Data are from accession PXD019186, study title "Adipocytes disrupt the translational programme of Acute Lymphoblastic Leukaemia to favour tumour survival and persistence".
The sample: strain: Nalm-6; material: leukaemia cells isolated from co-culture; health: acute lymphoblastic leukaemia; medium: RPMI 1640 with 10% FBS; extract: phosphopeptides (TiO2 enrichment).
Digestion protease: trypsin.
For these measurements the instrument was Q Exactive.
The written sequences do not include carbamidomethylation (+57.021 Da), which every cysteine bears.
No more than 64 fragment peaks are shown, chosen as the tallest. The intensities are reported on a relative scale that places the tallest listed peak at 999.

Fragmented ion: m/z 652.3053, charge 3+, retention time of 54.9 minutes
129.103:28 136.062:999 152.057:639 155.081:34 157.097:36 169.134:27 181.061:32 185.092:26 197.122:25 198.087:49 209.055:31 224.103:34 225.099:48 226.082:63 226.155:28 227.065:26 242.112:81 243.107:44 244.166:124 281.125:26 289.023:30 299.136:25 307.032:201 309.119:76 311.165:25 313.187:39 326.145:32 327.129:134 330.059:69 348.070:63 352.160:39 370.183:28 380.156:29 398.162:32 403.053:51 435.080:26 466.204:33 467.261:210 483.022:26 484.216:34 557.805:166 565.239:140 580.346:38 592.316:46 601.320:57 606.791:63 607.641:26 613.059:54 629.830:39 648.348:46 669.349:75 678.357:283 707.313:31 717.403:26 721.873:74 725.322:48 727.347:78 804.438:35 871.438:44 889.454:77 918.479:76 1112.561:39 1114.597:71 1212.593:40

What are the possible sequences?
QNTASPGSPVNSHLPGS[Phospho]PK
Match confidence: 99%

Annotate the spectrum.
678.357 [y14-H3PO4++], 467.261 [y5-H3PO4], 557.805 [y11-H3PO4++], 565.239 [y5], 327.129 [b3-NH3], 244.166 [y2], 242.112 [internal SPG], 727.347 [y14++], 918.479 [y9-H3PO4], 721.873 [y15-H3PO4++], 1114.597 [y11-H3PO4], 226.082 [b2-NH3], 606.791 [y11++], 601.320 [y12-H3PO4++], 225.099 [b2-H2O], 725.322 [b8-H2O], 648.348 [internal PVNSHL], 243.107 [b2], 1212.593 [y11], 313.187 [y3-H3PO4], 629.830 [y13-H3PO4++], 580.346 [y6-H3PO4], 157.097 [y3-H3PO4++], 804.438 [y8-H3PO4], 224.103 [internal SPG-H2O], 484.216 [b5-H2O], 398.162 [b4-NH3], 326.145 [b3-H2O], 129.103 [y1-H2O], 226.155 [y2-H2O], 717.403 [y7-H3PO4]

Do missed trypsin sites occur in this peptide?
Count: 0.